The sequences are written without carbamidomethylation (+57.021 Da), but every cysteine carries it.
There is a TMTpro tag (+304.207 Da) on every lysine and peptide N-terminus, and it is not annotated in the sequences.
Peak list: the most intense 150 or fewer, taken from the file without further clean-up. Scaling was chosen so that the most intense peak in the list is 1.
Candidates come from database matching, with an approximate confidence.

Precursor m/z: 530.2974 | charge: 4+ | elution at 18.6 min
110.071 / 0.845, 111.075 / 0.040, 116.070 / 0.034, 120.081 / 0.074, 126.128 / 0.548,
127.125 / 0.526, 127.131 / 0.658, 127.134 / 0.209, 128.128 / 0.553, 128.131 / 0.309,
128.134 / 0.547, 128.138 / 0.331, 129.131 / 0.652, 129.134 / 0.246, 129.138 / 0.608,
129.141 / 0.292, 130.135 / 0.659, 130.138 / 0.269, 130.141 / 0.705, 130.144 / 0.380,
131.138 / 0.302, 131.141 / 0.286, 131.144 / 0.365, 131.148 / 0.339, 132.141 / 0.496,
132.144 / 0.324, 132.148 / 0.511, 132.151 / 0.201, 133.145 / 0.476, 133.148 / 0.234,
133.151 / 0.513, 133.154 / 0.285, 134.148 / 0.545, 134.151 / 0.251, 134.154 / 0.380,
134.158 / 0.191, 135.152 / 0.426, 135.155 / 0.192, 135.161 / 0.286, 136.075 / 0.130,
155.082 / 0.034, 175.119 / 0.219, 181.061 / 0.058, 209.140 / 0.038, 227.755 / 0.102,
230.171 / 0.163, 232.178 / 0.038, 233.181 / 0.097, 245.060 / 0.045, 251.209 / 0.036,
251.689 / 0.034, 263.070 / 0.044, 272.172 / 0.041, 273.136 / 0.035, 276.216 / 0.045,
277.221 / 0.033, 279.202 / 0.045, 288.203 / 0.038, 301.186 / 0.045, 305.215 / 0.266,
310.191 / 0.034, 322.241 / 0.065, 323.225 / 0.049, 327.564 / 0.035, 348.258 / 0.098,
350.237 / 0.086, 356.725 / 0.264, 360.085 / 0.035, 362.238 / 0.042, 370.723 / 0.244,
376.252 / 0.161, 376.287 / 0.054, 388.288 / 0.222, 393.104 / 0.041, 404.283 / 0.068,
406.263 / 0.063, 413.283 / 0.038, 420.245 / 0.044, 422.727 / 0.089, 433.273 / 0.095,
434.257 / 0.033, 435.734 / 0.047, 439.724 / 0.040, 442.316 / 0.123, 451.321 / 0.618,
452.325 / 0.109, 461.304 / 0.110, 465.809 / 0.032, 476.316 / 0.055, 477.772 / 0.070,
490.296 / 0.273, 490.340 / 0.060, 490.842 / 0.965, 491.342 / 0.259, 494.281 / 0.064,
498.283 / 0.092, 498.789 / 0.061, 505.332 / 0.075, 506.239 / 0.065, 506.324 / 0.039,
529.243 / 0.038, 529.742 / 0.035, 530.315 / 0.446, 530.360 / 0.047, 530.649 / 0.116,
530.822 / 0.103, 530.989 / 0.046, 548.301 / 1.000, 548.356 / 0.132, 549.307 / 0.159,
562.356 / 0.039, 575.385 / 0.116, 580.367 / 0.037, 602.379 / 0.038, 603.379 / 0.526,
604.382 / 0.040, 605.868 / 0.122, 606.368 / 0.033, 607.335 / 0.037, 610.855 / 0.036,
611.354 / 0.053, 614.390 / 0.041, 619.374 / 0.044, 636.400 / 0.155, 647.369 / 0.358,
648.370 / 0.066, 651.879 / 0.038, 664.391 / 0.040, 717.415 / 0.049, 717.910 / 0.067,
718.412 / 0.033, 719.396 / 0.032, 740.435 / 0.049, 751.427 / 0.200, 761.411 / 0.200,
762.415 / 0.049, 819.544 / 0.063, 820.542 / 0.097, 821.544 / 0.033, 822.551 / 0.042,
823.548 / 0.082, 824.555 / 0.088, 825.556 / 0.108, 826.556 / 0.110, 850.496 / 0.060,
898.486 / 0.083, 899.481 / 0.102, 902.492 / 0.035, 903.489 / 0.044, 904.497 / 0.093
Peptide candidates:
1. AGDVNM[Oxidation]DDPKK | very strong, 99%
Mods: oxidation on M6; Elemental formula: C72[13C]21H155N17[15N]6O29S; Calculated mass: 2117.1608 Da; Matched intensity: 69%; Cleavages seen: 10 of 10; Protein: G2 and S phase-expressed protein 1 (GTSE1, Q9NYZ3); Position in protein: 15-25
Annotation:
| m/z | ion |
|---|---|
| 451.321 | y1 |
| 442.316 | y2^2 |
| 490.842 | y3^2 |
| 327.564 | y3^3 |
| 548.356 | y4^2 |
| 605.868 | y5^2 |
| 376.252 | b1 |
| 433.273 | b2 |
| 548.301 | b3 |
| 647.369 | b4 |
| 761.411 | b5 |
| 348.258 | a1 |
| 619.374 | a4 |
| 305.215 | cleaved tag |
| 126.128 | tag reporter |
| 127.125 | tag reporter |
| 127.131 | tag reporter |
| 127.134 | tag reporter |
| 128.128 | tag reporter |
| 128.131 | tag reporter |
| 128.134 | tag reporter |
| 128.138 | tag reporter |
| 129.131 | tag reporter |
| 129.134 | tag reporter |
| 129.138 | tag reporter |
| 129.141 | tag reporter |
| 130.135 | tag reporter |
| 130.138 | tag reporter |
| 130.141 | tag reporter |
| 130.144 | tag reporter |
| 131.138 | tag reporter |
| 131.141 | tag reporter |
| 131.144 | tag reporter |
| 131.148 | tag reporter |
| 132.141 | tag reporter |
| 132.144 | tag reporter |
| 132.148 | tag reporter |
| 132.151 | tag reporter |
| 133.145 | tag reporter |
| 133.148 | tag reporter |
| 133.151 | tag reporter |
| 133.154 | tag reporter |
| 134.148 | tag reporter |
| 134.151 | tag reporter |
| 134.154 | tag reporter |
| 134.158 | tag reporter |
| 135.152 | tag reporter |
| 135.155 | tag reporter |
| 135.161 | tag reporter |
| 452.325 | y1 isotope |
| 491.342 | y3^2 isotope |
| 549.307 | b3 isotope |
| 606.368 | y5^2 isotope |
| 648.370 | b4 isotope |
| 762.415 | b5 isotope |

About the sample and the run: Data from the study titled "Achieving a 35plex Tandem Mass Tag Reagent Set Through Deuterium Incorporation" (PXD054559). The sample material stems from Homo sapiens. Recorded for this sample: material: cells. For digestion, trypsin was used. The experiment used HCD for fragmentation.